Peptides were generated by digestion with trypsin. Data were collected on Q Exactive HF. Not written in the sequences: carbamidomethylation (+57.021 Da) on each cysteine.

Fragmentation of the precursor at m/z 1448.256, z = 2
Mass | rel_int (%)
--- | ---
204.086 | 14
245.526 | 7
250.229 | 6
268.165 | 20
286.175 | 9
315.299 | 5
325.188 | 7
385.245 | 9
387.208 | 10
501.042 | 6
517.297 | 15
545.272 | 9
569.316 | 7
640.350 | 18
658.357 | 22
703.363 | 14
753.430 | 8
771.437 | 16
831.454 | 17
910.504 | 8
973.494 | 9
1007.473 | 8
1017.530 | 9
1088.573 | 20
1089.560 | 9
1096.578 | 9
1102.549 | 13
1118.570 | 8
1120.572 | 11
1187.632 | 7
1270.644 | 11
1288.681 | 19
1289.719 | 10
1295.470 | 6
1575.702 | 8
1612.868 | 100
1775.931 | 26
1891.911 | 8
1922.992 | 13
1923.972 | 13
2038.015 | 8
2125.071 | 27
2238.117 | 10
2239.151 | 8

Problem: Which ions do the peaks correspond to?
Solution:
517.297	y5
703.363	y7 +AD
831.454	y8 +K
1017.530	y9 +W
1088.573	y10 +A
1187.632	y11 +V
1288.681	y12 +T
1612.868	y16
1775.931	y17 +Y
1922.992	y18 +F
2038.015	y19 +D
2125.071	y20 +S
2238.117	y21 +I
286.175	b3 +ATL
385.245	b4 +V
545.272	b5 +C
658.357	b6 +L
771.437	b7 +I
973.494	b9 +SD
1120.572	b10 +F
268.165	b3-H2O
640.350	b6-H2O
753.430	b7-H2O
1102.549	b10-H2O
325.188	PGAV internal

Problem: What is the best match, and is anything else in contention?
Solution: ATLVCLISDFYPGAVTVAWKADSSPVK [99%]